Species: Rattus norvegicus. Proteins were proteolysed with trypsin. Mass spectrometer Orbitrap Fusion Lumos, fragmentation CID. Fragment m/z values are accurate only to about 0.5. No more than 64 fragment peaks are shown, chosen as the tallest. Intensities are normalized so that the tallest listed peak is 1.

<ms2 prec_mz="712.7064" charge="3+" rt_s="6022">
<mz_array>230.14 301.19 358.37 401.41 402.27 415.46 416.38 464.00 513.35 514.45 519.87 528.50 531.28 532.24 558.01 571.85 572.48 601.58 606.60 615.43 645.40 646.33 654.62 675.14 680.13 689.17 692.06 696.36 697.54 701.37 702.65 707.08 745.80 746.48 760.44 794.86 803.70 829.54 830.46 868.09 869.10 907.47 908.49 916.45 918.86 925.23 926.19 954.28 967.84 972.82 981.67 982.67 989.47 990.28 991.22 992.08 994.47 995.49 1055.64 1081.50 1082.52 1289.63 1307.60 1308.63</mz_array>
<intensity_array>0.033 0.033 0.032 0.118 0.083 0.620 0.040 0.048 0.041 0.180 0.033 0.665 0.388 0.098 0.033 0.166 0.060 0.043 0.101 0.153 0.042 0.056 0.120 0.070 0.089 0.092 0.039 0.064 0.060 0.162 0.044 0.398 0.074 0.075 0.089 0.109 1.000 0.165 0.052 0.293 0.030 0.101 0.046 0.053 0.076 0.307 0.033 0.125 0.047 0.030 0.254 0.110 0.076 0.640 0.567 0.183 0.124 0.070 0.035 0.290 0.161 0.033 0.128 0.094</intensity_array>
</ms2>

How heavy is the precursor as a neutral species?
2135.097 Da, the result of (m/z minus 1.00728) times 3.

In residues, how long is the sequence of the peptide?
The peptide is 15 residues long.

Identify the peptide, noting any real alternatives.
[TMT6plex]-AK[TMT6plex]GNPESSFNDENLR
Confidence in the match: high, 99%

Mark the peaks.
b1 at 301.19 | b3^2 at 358.37 | y3 at 402.27 | b4^2 at 415.46 | b5^2 at 464.00 | y4-18 at 513.35 | b6^2 at 528.50 | y4 at 531.28 | y4 13C at 532.24 | b7^2 at 571.85 | b8-18^2 or y14-18^3 at 606.60 | b8^2 at 615.43 | y11-18^2 at 645.40 | y5 at 646.33 | y11^2 at 654.62 | b9-18^2 at 680.13 | b9^2 at 689.17 | precursor-18^3 at 707.08 | y6 at 760.44 | b11^2 at 803.70 | b4 at 829.54 | b4 13C at 830.46 | b12^2 at 868.09 | y7 at 907.47 | b13^2 at 925.23 | b14^2 at 981.67 | y8 at 994.47 | y8 13C at 995.49 | b6 at 1055.64 | y9 at 1081.50 | y9 13C at 1082.52 | y11-18 at 1289.63 | y11 at 1307.60 | y11 13C at 1308.63

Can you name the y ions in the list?
y3, y4, y5, y6, y7, y8, y9 and y11.